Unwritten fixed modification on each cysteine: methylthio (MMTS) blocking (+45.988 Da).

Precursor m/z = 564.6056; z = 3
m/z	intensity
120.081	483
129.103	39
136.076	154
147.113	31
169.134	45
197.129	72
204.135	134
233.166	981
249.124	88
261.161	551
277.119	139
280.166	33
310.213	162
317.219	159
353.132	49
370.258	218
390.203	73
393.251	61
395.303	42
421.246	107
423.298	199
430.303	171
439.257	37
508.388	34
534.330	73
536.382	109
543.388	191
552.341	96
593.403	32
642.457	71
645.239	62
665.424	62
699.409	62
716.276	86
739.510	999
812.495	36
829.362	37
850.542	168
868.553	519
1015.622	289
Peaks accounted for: 129.10 = y1-H2O+; 136.08 = imm Y; 147.11 = y1+; 204.14 = y2+; 353.13 = y3+; 645.24 = y5+; 716.28 = y6+; 829.36 = y7+
Ranked matches:
1. IALTTAEYLAYECGK | probable, 90%
Modifications: only the fixed ones | Molecular formula: C75H118N16O24S2 | Calculated monoisotopic mass: 1690.7946 Da | Precursor mass error: +0.2 ppm | Explained intensity: 9% | Cleavages seen: 6 of 14

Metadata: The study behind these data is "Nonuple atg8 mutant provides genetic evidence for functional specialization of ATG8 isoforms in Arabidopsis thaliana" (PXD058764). The sample comes from Arabidopsis thaliana. Experimental condition: strain: Col-0; material: seedlings, 7-day-old; extract: streptavidin pull-down of biotinylated proteins, on-bead trypsin digest. Proteins were digested with trypsin. MS instrument: Orbitrap Exploris 480 | fragmentation: HCD.